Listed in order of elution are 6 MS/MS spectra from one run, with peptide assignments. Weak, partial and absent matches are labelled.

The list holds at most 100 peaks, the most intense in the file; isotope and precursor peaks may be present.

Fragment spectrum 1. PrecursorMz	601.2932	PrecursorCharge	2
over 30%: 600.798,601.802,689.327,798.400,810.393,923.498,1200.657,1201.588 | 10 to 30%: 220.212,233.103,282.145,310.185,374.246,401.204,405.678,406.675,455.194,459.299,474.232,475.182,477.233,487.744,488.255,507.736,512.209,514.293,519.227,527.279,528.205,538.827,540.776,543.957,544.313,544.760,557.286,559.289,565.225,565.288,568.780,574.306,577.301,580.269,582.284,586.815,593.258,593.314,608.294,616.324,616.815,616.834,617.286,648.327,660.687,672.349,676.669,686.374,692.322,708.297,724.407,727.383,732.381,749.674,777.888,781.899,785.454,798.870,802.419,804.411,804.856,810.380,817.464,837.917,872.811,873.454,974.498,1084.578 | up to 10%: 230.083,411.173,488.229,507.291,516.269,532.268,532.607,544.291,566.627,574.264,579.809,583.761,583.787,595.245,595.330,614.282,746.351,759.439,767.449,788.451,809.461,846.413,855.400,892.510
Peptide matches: unidentified
Some peaks fit a peptide that may have been co-isolated: DLTALSNM[Oxidation]PPK (2+), giving b4 401.20, y4 488.26, y6 689.33, y8 873.45, y9 974.50

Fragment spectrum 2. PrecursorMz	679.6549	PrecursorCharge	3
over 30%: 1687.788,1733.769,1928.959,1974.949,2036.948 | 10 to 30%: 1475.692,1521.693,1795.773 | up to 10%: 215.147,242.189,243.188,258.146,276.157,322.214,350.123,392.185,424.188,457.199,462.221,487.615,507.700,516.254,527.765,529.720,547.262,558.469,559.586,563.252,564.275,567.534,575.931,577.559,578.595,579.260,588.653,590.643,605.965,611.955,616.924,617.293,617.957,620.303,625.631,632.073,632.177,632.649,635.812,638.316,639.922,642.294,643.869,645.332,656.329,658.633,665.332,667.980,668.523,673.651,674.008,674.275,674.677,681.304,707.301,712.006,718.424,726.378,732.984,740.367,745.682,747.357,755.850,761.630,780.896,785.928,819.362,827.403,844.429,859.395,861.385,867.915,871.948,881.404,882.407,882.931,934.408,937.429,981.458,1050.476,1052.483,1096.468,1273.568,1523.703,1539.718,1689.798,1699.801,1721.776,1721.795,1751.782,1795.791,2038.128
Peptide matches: unknown

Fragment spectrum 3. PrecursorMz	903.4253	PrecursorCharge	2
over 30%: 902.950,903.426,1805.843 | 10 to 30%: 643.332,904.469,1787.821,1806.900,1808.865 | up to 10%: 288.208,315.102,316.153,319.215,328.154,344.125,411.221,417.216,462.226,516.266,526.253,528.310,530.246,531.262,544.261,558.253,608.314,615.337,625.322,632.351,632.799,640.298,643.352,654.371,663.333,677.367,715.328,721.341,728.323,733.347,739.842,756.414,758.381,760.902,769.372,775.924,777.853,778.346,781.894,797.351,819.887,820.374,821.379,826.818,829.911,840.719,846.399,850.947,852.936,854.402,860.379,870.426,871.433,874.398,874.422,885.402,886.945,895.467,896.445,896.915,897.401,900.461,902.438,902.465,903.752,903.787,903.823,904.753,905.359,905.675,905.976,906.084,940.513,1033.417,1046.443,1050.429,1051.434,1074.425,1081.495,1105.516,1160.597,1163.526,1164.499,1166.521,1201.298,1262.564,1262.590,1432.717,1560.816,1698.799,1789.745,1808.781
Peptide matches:
1) YETSSGVYYLFWYK 25%
2) something unlisted 75%
Peaks accounted for:
ion	m/z
p	1805.84
p^2	903.43
y4	643.33
y5	756.41
b10	1163.53
b9	1050.43
y10^2	663.33
b9+i	1051.43

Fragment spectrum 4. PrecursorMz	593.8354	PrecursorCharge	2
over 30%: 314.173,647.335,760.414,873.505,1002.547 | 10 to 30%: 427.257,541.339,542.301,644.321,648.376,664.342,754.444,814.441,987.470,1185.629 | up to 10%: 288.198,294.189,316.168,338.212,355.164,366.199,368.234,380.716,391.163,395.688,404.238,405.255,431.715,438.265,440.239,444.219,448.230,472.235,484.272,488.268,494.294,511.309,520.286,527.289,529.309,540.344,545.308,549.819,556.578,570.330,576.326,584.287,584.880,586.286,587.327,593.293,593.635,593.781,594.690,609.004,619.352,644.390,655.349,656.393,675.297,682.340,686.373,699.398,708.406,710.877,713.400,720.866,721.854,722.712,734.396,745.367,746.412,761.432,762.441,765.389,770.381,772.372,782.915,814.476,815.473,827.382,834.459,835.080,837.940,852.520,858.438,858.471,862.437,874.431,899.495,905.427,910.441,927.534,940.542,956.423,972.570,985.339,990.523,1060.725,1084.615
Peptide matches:
1) AIEILGGELGSK 45%
2) something unlisted 55%
Peaks accounted for:
ion	m/z
y7	647.34
y8	760.41
b3	314.17
y10	1002.55
y9	873.51
b4	427.26
y8^2	380.72
b5	540.34

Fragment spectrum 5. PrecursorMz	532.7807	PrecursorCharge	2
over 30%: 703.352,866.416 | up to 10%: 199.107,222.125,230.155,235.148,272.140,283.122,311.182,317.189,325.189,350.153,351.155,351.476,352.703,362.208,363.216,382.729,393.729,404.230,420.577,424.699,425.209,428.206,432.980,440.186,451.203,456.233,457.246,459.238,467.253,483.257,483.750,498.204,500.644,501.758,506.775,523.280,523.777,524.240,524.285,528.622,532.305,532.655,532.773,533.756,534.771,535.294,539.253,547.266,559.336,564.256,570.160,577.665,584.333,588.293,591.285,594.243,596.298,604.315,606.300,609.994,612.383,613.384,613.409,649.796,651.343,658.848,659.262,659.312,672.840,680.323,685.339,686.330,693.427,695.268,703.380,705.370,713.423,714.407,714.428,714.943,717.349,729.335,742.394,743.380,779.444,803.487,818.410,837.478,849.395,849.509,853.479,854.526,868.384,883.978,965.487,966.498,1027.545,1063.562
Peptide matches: no peptide assigned

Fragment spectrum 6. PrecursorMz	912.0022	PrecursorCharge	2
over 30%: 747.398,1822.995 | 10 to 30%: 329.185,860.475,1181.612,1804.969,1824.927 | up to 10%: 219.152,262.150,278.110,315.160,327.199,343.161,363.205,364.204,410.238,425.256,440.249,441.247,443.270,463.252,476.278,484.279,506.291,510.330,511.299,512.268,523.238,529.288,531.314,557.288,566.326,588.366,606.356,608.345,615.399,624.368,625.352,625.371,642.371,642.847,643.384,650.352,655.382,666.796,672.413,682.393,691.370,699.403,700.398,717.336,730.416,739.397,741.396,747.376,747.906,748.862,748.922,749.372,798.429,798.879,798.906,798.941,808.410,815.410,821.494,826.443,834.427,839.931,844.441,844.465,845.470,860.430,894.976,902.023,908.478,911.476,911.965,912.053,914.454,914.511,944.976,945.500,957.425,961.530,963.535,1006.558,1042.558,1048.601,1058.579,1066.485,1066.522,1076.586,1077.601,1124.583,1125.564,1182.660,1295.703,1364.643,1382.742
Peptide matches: no reliable match

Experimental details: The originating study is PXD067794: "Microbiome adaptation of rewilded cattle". The biological material was derived from Bos taurus. The study examines the gut microbiome of a herd of rewilded cattle foraging on forest plants, grasses and seaweeds, using metagenomics, metaproteomics and plant DNA sequencing. Faecal samples from one collection period were analysed by metaproteomics to see which forages are digested and how microbial functions look. Microbial cells washed off faeces with tert-butanol/Tween buffer, bead-beaten in SDS lysis buffer, cleaned by SDS-PAGE, in-gel trypsin digestion; nano-LC-MS/MS on a timsTOF Pro. The protein sample was treated with trypsin for digestion. Instrument: timsTOF Pro.